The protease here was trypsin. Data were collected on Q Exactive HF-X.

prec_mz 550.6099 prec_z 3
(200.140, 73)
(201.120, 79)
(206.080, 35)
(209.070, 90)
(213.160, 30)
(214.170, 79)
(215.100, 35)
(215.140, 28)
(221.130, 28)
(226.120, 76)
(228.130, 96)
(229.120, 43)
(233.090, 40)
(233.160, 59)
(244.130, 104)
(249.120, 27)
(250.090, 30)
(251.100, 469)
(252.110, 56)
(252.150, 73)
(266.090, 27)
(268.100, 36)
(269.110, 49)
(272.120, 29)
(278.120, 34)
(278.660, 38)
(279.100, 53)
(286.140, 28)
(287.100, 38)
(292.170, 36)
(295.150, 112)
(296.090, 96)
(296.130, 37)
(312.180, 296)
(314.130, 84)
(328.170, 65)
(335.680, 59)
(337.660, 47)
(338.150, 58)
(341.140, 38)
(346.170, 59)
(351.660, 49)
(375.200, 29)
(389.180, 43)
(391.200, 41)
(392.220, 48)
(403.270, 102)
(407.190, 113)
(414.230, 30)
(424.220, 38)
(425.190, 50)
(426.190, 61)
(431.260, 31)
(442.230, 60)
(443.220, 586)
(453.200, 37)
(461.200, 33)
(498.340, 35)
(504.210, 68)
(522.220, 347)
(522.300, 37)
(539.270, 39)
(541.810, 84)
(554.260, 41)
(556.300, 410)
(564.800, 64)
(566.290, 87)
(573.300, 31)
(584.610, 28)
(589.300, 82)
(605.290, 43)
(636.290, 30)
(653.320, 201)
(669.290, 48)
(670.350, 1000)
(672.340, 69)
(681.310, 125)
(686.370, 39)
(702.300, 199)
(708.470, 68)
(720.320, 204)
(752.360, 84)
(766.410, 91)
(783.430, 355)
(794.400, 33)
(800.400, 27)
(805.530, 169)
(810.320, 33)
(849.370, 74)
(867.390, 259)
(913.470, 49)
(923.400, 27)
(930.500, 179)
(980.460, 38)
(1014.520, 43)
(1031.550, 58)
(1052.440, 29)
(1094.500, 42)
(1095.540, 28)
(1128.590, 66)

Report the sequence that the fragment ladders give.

With m/z 550.6099 and charge 3+, the precursor has a neutral mass of 1648.808 Da.

The y-ion series, read from the C-terminus, with a start of 19.018 (water plus a proton):
y2 312.180: +293.162 = maybe H + R; order not shown
y3 443.220: +131.040 = M
y4 556.300: +113.080 = L/I
y5 670.350: +114.050 = N
y6 783.430: +113.080 = L/I
y7 930.500: +147.070 = F
y8 1031.550: +101.050 = T
y9 1128.590: +97.040 = P
Taking the last y ion from MH+ leaves 521.23 = residues left unassigned

Reading from the N-terminal end, the b series starts at a proton (1.007):
b2 279.100: +278.093 = maybe D + Y, or F + M, or M + M(+15.99); order not shown
b3 407.190: +128.090 = K
b4 522.220: +115.030 = D
b6 720.320: +198.100 = maybe P + T; order not shown
b7 867.390: +147.070 = F
b8 980.460: +113.070 = L/I
b9 1094.500: +114.040 = N

Putting the steps together: [278.093 Da]KDPTFLNLM[293.162 Da]. This is not a full sequence. Leu and Ile weigh the same, so both are written L.

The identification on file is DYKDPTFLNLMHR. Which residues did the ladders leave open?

278.093: DY, 278.090 by calculation
293.162: HR, 293.160 by calculation
Whole peptide: calculated 1648.803 Da, measured 1648.808.

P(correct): 0.99
Peak annotations: 312.180 -> y2, 443.220 -> y3, 556.300 -> y4, 278.660 -> y4^2, 670.350 -> y5, 335.680 -> y5^2, 783.430 -> y6, 392.220 -> y6^2, 930.500 -> y7, 1031.550 -> y8, 1128.590 -> y9, 564.800 -> y9^2, 686.370 -> y11^2, 279.100 -> b2, 407.190 -> b3, 522.220 -> b4, 720.320 -> b6, 867.390 -> b7, 980.460 -> b8, 1094.500 -> b9, 295.150 -> y2-NH3, 426.190 -> y3-NH3, 539.270 -> y4-NH3, 653.320 -> y5-NH3, 766.410 -> y6-NH3, 913.470 -> y7-NH3, 1014.520 -> y8-NH3, 389.180 -> b3-H2O, 504.210 -> b4-H2O, 702.300 -> b6-H2O, 351.660 -> b6-H2O^2, 849.370 -> b7-H2O, 425.190 -> b7-H2O^2, 251.100 -> a2, 244.130 -> internal KD, 442.230 -> internal KDPT, 573.300 -> internal PTFLN